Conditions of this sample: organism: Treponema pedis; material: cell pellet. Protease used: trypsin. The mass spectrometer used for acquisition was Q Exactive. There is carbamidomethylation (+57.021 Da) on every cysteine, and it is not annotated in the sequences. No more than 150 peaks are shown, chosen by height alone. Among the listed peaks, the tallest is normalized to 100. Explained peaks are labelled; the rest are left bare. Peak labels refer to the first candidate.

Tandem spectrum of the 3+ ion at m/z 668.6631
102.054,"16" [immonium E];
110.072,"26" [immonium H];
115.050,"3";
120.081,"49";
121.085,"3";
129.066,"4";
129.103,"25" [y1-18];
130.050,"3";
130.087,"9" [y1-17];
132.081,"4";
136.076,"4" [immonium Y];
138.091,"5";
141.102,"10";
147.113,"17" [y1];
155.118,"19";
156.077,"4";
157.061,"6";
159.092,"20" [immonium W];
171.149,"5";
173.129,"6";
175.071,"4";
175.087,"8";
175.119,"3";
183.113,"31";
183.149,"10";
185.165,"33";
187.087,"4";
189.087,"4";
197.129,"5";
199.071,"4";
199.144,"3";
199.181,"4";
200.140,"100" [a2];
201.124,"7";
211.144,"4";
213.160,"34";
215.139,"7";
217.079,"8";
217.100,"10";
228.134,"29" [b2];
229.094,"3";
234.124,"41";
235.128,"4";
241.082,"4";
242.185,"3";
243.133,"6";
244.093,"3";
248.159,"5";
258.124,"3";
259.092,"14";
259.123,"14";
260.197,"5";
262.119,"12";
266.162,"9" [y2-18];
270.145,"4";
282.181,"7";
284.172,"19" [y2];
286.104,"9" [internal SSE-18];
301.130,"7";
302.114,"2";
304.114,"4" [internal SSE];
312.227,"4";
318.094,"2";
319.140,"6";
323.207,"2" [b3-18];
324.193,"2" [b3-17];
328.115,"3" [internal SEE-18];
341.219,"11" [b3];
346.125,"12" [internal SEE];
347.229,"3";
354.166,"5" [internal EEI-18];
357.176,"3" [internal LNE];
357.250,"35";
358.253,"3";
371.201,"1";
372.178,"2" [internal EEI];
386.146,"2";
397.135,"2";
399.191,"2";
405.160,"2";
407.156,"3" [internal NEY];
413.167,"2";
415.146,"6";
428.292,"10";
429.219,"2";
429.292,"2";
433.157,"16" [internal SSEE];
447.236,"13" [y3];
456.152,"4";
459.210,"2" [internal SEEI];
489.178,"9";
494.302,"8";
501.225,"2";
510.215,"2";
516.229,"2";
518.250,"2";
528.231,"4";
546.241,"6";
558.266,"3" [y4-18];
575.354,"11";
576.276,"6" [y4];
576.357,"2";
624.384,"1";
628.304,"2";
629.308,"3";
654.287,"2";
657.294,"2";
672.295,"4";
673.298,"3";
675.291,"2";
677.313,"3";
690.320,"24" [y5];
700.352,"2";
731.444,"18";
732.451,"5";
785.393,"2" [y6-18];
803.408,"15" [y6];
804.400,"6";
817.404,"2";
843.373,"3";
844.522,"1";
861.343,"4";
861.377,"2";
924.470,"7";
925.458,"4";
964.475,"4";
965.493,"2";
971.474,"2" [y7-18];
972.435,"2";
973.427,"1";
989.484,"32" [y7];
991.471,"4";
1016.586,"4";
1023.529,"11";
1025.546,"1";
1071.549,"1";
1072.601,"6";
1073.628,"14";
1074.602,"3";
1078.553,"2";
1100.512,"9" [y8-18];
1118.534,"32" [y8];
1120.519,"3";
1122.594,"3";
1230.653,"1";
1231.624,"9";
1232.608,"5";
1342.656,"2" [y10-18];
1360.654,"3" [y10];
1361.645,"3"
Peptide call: NLLSSEEIEWLNEYHK, very strong
Modifications: none
Chemical formula: C90H134N22O30
Theoretical neutral mass: 2002.9636 Da
Observed mass: 2002.967 Da
Residues the ladder does not order: N1-L2, S4-E6, E7-I8
Likely interfering peptide: NFGGNLGVFAPIK, 2+, precursor 667.37. Ions: y2 260.197, b2 262.119, b3 319.140, y3 357.250, y5 575.354, y7 731.444